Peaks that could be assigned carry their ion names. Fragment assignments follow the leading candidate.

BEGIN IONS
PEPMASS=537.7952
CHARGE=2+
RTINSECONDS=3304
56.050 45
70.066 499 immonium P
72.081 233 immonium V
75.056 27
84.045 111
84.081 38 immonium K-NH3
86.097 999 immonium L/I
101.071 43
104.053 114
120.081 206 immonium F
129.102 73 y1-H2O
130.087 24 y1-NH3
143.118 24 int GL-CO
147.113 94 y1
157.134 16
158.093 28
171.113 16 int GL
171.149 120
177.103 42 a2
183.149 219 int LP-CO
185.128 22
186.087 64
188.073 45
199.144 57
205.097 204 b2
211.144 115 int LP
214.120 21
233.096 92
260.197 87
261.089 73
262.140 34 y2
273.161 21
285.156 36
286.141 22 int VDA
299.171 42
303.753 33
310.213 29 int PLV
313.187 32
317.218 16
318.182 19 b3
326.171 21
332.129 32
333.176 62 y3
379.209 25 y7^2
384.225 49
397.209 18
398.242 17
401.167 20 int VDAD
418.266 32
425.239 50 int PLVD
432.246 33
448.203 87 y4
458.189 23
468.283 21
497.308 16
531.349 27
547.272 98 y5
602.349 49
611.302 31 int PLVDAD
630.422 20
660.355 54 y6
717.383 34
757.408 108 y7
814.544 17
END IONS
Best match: FGLPLVDADK
Posterior probability: 0.99
Formula: C50H79N11O15
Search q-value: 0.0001
Observed mass: 1073.576 Da
Stretches of unproven order: F1-G2
Apparently also in the isolation window: VVNALGQPIDGLGDLK/3 at m/z 536.97, with 199.14 b2; 260.20 y2; 313.19 b3; 384.23 b4; 432.25 y4; 497.31 b5; 602.35 y6; 717.38 y7

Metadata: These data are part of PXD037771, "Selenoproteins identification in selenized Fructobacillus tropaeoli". The sample was taken from Fructobacillus tropaeoli. Recorded for this sample: strain: CRL 2034; material: cell-free extract; medium: MRSf; time: 24 h growth; extract: size-exclusion chromatography selenium peak fraction, trypsin digest. Protease for the digest: trypsin. The instrument in this experiment was Q Exactive HF; ions were fragmented by HCD.